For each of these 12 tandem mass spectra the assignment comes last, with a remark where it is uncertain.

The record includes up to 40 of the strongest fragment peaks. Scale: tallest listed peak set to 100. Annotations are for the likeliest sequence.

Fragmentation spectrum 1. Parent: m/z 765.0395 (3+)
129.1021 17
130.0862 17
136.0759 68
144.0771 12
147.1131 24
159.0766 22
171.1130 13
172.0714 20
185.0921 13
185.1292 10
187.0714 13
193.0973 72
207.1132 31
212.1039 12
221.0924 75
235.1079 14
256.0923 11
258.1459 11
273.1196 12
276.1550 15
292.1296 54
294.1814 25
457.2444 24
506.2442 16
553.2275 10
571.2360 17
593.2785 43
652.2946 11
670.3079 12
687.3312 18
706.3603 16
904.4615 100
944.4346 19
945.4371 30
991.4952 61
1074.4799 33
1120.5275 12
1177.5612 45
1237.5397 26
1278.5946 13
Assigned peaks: 129.1021 = y1-H2O, 130.0862 = y1-NH3, 144.0771 = a2, 147.1131 = y1, 159.0766 = int(GT), 171.1130 = int(VA), 172.0714 = b2, 185.0921 = int(SP), 187.0714 = int(GE), 256.0923 = b3-NH3, 258.1459 = y2-H2O, 273.1196 = b3, 276.1550 = y2, 506.2442 = y4, 571.2360 = b6-NH3, 593.2785 = y5, 670.3079 = b7-NH3, 687.3312 = b7, 706.3603 = y6, 904.4615 = y8, 991.4952 = y9, 1120.5275 = y10, 1177.5612 = y11, 1278.5946 = y12
Possible sequences:
1. NGTDSLVVAGTTGESPTLSTEEK (confidence 99%)
Theoretical neutral mass: 2292.0969 Da; Precursor mass error: -0.1 ppm; Matched intensity: 52%

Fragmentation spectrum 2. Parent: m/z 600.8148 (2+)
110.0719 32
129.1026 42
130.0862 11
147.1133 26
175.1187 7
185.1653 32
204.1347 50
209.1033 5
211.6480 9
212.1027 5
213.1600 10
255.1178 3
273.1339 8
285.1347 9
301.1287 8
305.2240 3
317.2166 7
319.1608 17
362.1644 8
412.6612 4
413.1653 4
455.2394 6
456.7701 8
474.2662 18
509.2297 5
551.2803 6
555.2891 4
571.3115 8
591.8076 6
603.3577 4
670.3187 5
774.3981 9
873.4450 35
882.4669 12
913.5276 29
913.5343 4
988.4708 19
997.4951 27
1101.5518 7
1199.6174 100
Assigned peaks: 129.1026 = y1-H2O, 130.0862 = y1-NH3, 147.1133 = y1, 185.1653 = a2, 204.1347 = y2, 213.1600 = b2, 319.1608 = y3, 551.2803 = y10^2+, 591.8076 = precursor-H2O^2+, 873.4450 = y8, 882.4669 = b8, 988.4708 = y9, 997.4951 = b9, 1101.5518 = y10
Possible sequences:
1. VLDSRPVDDGK (confidence 99%)
Theoretical neutral mass: 1199.6146 Da; Precursor mass error: +0.4 ppm; Matched intensity: 49%

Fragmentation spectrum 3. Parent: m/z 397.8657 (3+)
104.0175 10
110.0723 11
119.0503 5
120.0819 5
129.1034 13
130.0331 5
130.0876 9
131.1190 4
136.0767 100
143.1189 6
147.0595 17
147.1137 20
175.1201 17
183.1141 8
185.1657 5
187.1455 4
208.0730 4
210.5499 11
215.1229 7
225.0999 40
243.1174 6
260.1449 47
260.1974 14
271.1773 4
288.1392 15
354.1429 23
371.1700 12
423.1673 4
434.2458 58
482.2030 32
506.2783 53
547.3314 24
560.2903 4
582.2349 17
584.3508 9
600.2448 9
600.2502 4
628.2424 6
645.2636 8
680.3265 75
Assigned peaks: 110.0723 = imm H, 129.1034 = y1-H2O, 130.0876 = y1-NH3, 136.0767 = imm Y, 147.1137 = y1, 225.0999 = b2, 260.1449 = int(LC[+71.0371]-CO), 260.1974 = y2, 288.1392 = int(LC[+71.0371]), 354.1429 = b3, 371.1700 = b6-NH3^2+, 434.2458 = y3, 482.2030 = b4, 547.3314 = y4, 628.2424 = b5-NH3, 645.2636 = b5
Possible sequences:
1. SHEQYLC[+71.0371]LK (confidence 90%)

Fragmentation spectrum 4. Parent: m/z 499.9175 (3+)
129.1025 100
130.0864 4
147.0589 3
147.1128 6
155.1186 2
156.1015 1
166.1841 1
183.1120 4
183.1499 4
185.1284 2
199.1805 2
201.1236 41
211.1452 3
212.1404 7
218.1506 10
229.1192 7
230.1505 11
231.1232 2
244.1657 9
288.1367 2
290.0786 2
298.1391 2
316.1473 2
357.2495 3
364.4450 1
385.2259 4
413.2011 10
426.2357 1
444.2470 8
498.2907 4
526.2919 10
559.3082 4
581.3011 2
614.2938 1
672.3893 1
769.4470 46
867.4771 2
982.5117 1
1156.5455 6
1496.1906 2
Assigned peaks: 129.1025 = y1-H2O, 130.0864 = y1-NH3, 147.1128 = y1, 201.1236 = a2, 218.1506 = y2, 229.1192 = b2, 298.1391 = int(PEA), 426.2357 = y4-H2O, 444.2470 = y4, 581.3011 = y5, 867.4771 = y8, 982.5117 = y9, 1156.5455 = y10
Possible sequences:
1. DLIC[+71.0371]DGTKHPEAK (confidence 90%)

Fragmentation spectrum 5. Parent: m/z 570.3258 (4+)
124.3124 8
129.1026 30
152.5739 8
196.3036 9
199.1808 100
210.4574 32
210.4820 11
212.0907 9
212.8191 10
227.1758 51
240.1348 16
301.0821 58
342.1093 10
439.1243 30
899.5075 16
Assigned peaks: 199.1808 = a2, 227.1758 = b2, 899.5075 = y7
Possible sequences:
1. LLLLEKDPTDLQLVHDIFR (confidence 60%)
2. none of these (confidence 40%)

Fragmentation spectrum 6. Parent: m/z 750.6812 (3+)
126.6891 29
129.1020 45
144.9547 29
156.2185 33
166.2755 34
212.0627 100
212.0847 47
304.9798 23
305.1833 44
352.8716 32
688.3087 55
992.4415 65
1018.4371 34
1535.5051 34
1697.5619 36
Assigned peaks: 129.1020 = y1-H2O, 305.1833 = y3, 688.3087 = b6, 992.4415 = y9
Possible sequences:
1. DLHGHQPEGTSVNEESEVSAK (confidence 60%)
2. none of these (confidence 40%)

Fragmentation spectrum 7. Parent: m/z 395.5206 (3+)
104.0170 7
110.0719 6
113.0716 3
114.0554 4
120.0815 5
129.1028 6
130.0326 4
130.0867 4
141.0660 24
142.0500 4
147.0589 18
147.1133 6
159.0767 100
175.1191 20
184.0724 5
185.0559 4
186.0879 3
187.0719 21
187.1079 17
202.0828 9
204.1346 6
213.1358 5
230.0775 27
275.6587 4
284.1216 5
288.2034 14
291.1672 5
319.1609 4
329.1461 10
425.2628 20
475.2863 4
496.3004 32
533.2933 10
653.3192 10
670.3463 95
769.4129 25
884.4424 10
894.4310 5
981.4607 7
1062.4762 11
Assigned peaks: 110.0719 = imm H, 159.0767 = a2, 175.1191 = y1, 186.0879 = int(AN), 187.0719 = b2, 202.0828 = int(ND-CO), 213.1358 = y3^2+, 230.0775 = int(ND), 288.2034 = y2, 329.1461 = int(NDV), 425.2628 = y3, 496.3004 = y4, 653.3192 = y5-NH3, 670.3463 = y5, 769.4129 = y6, 884.4424 = y7, 981.4607 = y8-NH3
Possible sequences:
1. DANDVC[+71.0371]AHIR (confidence 90%)

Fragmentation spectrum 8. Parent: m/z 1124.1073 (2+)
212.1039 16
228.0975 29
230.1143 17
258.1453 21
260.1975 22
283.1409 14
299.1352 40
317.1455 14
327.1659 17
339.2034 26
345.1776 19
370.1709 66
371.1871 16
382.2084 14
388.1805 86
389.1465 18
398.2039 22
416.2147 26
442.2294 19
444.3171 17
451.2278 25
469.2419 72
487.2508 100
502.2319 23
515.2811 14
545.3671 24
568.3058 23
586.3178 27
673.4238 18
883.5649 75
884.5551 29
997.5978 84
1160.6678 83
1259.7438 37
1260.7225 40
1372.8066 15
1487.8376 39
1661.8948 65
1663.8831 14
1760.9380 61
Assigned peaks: 212.1039 = b3-H2O, 230.1143 = b3, 258.1453 = int(SAV), 260.1975 = y2, 299.1352 = b4-H2O, 317.1455 = b4, 339.2034 = int(PIQ), 345.1776 = int(SSAV), 370.1709 = b5-H2O, 388.1805 = b5, 389.1465 = int(VC[+71.0371]D), 444.3171 = y4, 469.2419 = b6-H2O, 487.2508 = b6, 502.2319 = int(VC[+71.0371]DI), 545.3671 = y5, 568.3058 = b7-H2O, 586.3178 = b7, 673.4238 = y6, 883.5649 = y8, 997.5978 = y9, 1160.6678 = y10, 1259.7438 = y11, 1372.8066 = y12, 1487.8376 = y13, 1661.8948 = y14, 1760.9380 = y15
Possible sequences:
1. AASSAVVC[+71.0371]DIVYNPIQTALLK (confidence 90%)

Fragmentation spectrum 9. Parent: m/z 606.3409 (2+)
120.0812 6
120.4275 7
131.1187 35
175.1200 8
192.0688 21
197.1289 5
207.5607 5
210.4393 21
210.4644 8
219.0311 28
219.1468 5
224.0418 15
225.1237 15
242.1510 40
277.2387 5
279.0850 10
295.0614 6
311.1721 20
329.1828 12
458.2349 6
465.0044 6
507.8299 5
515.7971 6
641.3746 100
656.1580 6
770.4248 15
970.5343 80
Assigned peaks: 175.1200 = y1, 225.1237 = b2-NH3, 242.1510 = b2, 311.1721 = b3-H2O, 329.1828 = b3, 641.3746 = y7, 770.4248 = y8, 970.5343 = y10
Possible sequences:
1. LQSLEPAGIGAR (confidence 90%)
Theoretical neutral mass: 1210.6670 Da; Precursor mass error: +0.2 ppm; Matched intensity: 59%

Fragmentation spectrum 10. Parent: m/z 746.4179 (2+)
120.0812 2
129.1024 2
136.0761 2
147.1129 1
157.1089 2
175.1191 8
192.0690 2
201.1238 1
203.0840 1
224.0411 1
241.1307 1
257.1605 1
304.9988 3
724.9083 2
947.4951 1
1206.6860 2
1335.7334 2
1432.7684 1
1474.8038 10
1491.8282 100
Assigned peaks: 120.0812 = imm F, 157.1089 = y1-H2O, 175.1191 = y1, 257.1605 = y2-NH3, 947.4951 = b9, 1206.6860 = y12, 1335.7334 = y13, 1491.8282 = precursor
Possible sequences:
1. REAGAITTFIGTVR (confidence 90%)
Theoretical neutral mass: 1490.8205 Da; Precursor mass error: +0.5 ppm; Matched intensity: 82%

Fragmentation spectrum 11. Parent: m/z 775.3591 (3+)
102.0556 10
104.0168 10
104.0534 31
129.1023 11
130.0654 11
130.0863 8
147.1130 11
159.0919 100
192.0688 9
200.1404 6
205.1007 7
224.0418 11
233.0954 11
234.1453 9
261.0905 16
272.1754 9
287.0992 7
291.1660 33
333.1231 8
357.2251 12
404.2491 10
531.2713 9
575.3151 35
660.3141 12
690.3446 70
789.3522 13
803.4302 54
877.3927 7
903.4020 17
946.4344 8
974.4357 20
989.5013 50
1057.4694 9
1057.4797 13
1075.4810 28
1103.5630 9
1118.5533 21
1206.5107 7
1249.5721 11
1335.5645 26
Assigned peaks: 102.0556 = imm E, 104.0534 = imm M, 129.1023 = y1-H2O, 130.0863 = y1-NH3, 147.1130 = y1, 159.0919 = imm W, 205.1007 = int(TM-CO), 233.0954 = int(TM), 234.1453 = y2, 261.0905 = int(ME), 287.0992 = int(DGN), 291.1660 = y3, 357.2251 = b3, 404.2491 = y4, 531.2713 = b4, 575.3151 = y6, 660.3141 = b5, 690.3446 = y7, 789.3522 = b6, 803.4302 = y8, 903.4020 = b7, 974.4357 = b8, 989.5013 = y9, 1057.4694 = b9-H2O, 1075.4810 = b9, 1118.5533 = y10, 1206.5107 = b10, 1249.5721 = y11, 1335.5645 = b11
Possible sequences:
1. RTVC[+71.0371]EENATMEWIDGNIGSK (confidence 90%)

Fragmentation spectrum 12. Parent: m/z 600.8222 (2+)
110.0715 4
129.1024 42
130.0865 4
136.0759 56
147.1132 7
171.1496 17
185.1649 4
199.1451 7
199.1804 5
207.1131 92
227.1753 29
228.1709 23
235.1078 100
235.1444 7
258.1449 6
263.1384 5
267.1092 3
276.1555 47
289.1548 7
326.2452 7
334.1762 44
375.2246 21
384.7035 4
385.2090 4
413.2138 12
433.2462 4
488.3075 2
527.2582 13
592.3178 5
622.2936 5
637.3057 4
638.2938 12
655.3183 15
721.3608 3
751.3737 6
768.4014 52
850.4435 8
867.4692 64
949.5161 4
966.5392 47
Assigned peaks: 110.0715 = imm H, 129.1024 = y1-H2O, 130.0865 = y1-NH3, 136.0759 = imm Y, 147.1132 = y1, 171.1496 = int(VV-CO), 199.1451 = int(VV), 207.1131 = a2, 235.1078 = b2, 235.1444 = int(YV-CO), 258.1449 = y2-H2O, 263.1384 = int(YV), 267.1092 = int(HE), 276.1555 = y2, 334.1762 = b3, 384.7035 = y6^2+, 413.2138 = y3, 433.2462 = b4, 527.2582 = y4, 637.3057 = y5-H2O, 638.2938 = y5-NH3, 655.3183 = y5, 751.3737 = y6-NH3, 768.4014 = y6, 850.4435 = y7-NH3, 867.4692 = y7, 949.5161 = y8-NH3, 966.5392 = y8
Possible sequences:
1. AYVVLQNHEK (confidence 99%)
Theoretical neutral mass: 1199.6299 Da; Precursor mass error: -0.0 ppm; Matched intensity: 86%

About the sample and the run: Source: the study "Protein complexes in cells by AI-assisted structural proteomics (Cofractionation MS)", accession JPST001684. The specimen is from Bacillus subtilis subsp. subtilis str. 168. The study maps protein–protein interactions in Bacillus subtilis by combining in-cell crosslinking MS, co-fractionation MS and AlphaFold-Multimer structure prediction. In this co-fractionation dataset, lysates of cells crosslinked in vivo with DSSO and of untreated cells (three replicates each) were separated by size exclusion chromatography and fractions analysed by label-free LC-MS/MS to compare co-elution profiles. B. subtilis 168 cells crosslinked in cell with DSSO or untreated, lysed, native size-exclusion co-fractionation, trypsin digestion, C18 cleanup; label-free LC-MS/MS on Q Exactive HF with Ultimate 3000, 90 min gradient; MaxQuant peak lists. The proteins were cleaved with trypsin.